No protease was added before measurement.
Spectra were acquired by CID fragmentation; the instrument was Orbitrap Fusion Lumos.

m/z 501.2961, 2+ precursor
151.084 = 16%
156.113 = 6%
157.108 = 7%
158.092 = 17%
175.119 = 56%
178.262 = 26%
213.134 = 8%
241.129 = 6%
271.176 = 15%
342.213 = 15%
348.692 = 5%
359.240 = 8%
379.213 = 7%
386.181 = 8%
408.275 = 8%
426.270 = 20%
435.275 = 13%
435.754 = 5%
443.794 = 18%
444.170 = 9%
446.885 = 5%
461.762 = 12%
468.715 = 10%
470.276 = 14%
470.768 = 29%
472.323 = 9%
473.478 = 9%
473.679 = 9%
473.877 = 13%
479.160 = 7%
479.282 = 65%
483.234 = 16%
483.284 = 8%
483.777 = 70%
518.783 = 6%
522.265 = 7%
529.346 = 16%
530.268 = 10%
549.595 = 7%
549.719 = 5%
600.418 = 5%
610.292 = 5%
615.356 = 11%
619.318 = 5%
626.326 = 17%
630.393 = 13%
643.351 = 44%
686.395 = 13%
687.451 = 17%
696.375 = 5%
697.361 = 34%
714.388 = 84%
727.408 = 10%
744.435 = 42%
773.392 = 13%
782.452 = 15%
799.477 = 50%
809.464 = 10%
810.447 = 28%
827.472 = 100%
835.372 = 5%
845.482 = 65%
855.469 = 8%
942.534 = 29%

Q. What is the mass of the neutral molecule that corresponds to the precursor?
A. (m/z − 1.00728) × 2 = 1000.578 Da.

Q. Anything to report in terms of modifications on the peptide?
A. None to report.

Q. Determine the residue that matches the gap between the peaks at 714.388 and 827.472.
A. Measured gap 113.084 versus residue mass 113.084: a match to leucine or isoleucine (L/I).

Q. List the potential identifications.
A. RTNTGLALR
Confidence in the match: very high
Close rivals: none

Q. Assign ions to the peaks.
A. y1-H2O at 157.11; y1-NH3 at 158.09; y1 at 175.12; b2-NH3 at 241.13; y2-NH3 at 271.18; y3-NH3 at 342.21; b7-H2O^2+ at 348.69; y3 at 359.24; y4 at 472.32; y5 at 529.35; b5 at 530.27; a6 at 615.36; b6-NH3 at 626.33; y6 at 630.39; b6 at 643.35; a7 at 686.40; b7-H2O at 696.38; b7-NH3 at 697.36; b7 at 714.39; y7-NH3 at 727.41; y7 at 744.44; a8 at 799.48; b8-H2O at 809.46; b8-NH3 at 810.45; b8 at 827.47; y8 at 845.48

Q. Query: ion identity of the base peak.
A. Assignment for m/z 827.472: b8, i.e. the first 8 residues (RTNTGLAL), charge 1+.

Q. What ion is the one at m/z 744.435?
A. Peak at m/z 744.435, assigned y7: the last 7 residues (NTGLALR), charge 1+.